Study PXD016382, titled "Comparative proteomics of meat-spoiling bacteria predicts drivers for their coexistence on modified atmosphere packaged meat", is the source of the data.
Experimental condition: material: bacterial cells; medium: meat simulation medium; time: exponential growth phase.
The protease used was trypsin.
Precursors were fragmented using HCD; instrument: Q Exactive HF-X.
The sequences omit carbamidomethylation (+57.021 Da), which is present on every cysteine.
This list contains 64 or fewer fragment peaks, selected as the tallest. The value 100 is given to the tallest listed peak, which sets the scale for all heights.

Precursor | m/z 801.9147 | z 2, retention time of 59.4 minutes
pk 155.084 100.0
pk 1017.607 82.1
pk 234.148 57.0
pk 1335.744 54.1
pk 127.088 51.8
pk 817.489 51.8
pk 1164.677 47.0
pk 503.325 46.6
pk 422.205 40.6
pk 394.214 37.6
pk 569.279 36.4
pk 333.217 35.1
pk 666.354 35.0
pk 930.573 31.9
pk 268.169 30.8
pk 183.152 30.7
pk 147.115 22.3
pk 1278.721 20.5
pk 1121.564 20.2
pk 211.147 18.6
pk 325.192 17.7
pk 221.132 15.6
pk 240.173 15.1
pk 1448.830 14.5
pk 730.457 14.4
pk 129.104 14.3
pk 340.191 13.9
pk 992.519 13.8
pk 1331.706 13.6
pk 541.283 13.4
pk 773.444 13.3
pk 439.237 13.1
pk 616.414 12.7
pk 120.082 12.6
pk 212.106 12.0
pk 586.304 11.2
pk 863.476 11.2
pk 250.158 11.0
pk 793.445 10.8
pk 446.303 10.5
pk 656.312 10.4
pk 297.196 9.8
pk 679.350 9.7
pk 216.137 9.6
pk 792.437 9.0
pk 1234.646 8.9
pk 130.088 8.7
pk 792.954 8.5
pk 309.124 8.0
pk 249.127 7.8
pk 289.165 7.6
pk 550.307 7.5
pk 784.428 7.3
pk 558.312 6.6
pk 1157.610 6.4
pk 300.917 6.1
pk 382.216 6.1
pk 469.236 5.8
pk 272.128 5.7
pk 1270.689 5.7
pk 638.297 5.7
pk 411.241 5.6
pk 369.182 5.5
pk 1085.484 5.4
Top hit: GDVPLEEALEQFQK - 0.90
Formula: C71H111N17O25
Precursor mass error: +13.2 ppm
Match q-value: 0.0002
Order not fixed by the main ion series: G1-V3, Q11-Q13
Ion assignments: [(147.115, "y1+ +K"), (550.307, "y4+ +QFQ"), (679.350, "y5+ +E"), (792.437, "y6+ +L"), (863.476, "y7+ +A"), (992.519, "y8+ +E"), (1121.564, "y9+ +E"), (1234.646, "y10+ +L"), (1331.706, "y11+ +P"), (666.354, "y11++"), (272.128, "b3+ +GDV"), (369.182, "b4+ +P"), (129.104, "y1-H2O+"), (130.088, "y1-NH3+"), (120.082, "Imm-F")]